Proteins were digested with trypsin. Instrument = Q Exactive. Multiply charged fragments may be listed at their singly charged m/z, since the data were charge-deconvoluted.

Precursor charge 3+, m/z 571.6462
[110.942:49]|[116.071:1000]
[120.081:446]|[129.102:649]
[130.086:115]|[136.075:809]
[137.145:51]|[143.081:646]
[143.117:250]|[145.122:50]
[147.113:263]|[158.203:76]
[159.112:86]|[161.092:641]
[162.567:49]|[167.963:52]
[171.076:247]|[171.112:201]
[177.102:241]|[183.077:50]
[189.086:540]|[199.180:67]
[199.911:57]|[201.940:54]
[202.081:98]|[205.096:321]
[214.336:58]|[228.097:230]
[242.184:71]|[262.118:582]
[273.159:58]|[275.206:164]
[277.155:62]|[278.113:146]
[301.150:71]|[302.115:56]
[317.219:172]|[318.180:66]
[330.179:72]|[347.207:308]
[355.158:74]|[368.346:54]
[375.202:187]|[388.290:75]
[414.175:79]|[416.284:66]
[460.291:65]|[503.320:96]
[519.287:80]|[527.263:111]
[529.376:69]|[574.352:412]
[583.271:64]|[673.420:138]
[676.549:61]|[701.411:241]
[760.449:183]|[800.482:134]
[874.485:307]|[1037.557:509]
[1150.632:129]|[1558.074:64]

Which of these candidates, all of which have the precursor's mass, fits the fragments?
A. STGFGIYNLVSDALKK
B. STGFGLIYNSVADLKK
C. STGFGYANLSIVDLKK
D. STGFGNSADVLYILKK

It is B, STGFGLIYNSVADLKK.

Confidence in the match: 0.99
Ion assignments:
147.113	y1
275.206	y2
388.290	y3
503.320	y4
574.352	y5
673.420	y6
760.449	y7
874.485	y8
1037.557	y9
519.287	y9^2
1150.632	y10
189.086	b2
129.102	y1-18
130.086	y1-17
171.076	b2-18
228.097	b3-18
161.092	a2
143.117	GL-28 internal
171.112	GL internal
177.102	GF-28 internal
202.081	NS internal
205.096	GF internal
242.184	LK internal
262.118	GFG internal
277.155	IY internal
278.113	YN internal
301.150	NSV internal
318.180	FGL internal
375.202	GFGL internal
120.081	immonium F
136.075	immonium Y